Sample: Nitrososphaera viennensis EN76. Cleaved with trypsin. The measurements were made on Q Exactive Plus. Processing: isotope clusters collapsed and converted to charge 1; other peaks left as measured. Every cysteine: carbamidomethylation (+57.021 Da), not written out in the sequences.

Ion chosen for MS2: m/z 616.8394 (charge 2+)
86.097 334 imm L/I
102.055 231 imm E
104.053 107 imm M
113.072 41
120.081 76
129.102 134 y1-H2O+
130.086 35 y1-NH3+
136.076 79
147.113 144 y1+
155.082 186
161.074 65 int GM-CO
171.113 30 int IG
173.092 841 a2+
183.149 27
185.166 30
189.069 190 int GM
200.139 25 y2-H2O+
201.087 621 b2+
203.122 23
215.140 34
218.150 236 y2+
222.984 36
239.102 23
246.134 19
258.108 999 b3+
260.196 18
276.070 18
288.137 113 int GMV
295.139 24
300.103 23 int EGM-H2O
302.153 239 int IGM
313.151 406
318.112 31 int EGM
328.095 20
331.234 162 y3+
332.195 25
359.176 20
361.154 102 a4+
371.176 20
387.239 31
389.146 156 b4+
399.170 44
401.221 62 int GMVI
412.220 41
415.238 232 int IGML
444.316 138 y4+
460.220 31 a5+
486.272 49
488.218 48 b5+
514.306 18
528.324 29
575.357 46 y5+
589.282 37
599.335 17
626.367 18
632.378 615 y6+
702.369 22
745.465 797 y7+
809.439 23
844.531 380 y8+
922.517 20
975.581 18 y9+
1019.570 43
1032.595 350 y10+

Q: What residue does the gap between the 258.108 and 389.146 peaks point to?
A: Taking the difference yields 131.038, in agreement with methionine (M), residue mass 131.040.

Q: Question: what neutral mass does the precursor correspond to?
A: 1231.664 Da, where the mass equals 2 times (m/z − 1.00728).

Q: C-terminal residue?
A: Lysine [K].

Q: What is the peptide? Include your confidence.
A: AEGMVIGMLIAK - very high

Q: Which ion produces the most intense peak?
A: The m/z 258.108 peak is b3+, meaning the first 3 residues (AEG), charge 1+.

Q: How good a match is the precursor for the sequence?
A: The theoretical m/z is 616.8407, which gives an error of -2.1 ppm.

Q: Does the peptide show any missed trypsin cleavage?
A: None.

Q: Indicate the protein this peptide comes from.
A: Mannosyl-3-phosphoglycerate synthase (mngA, A0A060HDM7), residues 149 to 160.